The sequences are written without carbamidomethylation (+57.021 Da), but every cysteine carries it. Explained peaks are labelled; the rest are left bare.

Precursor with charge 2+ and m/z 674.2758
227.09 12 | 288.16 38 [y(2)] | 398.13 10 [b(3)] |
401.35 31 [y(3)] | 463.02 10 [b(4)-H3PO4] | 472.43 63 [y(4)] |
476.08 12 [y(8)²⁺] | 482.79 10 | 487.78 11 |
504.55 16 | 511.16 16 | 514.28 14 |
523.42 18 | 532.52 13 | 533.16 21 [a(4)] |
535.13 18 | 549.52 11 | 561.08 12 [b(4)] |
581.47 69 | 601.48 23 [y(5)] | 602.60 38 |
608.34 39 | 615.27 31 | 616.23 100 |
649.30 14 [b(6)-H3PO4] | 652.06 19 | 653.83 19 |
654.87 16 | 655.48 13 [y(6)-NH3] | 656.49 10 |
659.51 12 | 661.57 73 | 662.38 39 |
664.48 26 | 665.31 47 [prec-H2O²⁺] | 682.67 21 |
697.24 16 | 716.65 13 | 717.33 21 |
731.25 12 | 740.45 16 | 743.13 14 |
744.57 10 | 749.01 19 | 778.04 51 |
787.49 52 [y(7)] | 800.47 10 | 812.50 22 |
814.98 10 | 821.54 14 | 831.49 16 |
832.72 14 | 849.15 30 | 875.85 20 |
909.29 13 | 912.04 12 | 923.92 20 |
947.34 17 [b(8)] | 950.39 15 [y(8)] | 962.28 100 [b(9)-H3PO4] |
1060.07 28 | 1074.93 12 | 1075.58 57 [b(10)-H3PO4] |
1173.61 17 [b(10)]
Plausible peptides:
- S(+79.97)DDYDAEALLR (99%)
PTMs: phosphorylation on S1
Elemental formula: C53H83N14O25P
Error: -1.6 ppm
Matched intensity: 35%
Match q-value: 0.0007

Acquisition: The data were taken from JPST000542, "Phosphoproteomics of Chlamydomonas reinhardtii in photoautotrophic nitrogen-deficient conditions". Conditions of this sample: organism: Chlamydomonas reinhardtii; material: cells; genotype: wild type; medium: photoautotrophic, nitrogen-deficient, air with 5% CO2. Proteins were digested with trypsin. Instrument | LTQ Orbitrap. Fragment masses are of low resolution, good to about 0.5 m/z.